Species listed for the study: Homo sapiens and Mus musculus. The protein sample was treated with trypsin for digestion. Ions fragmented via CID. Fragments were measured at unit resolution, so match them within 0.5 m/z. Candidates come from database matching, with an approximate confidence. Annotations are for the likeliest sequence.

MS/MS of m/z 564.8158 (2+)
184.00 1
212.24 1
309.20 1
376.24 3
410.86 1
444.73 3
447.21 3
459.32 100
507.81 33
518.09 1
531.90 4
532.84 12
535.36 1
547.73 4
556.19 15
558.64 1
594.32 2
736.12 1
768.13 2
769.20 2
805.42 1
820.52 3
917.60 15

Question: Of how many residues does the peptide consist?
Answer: Residues: 8.

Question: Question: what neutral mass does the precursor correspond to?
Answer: 1127.617 Da. Working: subtract the proton mass 1.00728 from the m/z, then multiply by 2.

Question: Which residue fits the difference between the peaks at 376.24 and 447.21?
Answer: Delta = 70.97; match: alanine (A) (residue mass 71.04).

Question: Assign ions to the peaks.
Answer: 376.24 y1, 447.21 y2, 459.32 y6++, 507.81 y7++, 535.36 b5, 556.19 prec-H2O++, 820.52 y5, 917.60 y6

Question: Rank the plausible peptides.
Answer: NPPPEFAK[TMT6plex] - 99%

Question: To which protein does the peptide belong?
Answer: Importin subunit alpha-7 (KPNA6, O60684, Homo sapiens), residues 242 to 249 (other genes whose proteins hold it: 1).

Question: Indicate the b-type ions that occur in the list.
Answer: b5.

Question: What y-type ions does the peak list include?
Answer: y1, y2, y5, y6 and y7.

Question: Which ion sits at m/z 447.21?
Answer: The peak at m/z 447.21 is assigned to y2, which represents the last 2 residues (AK), charge 1+.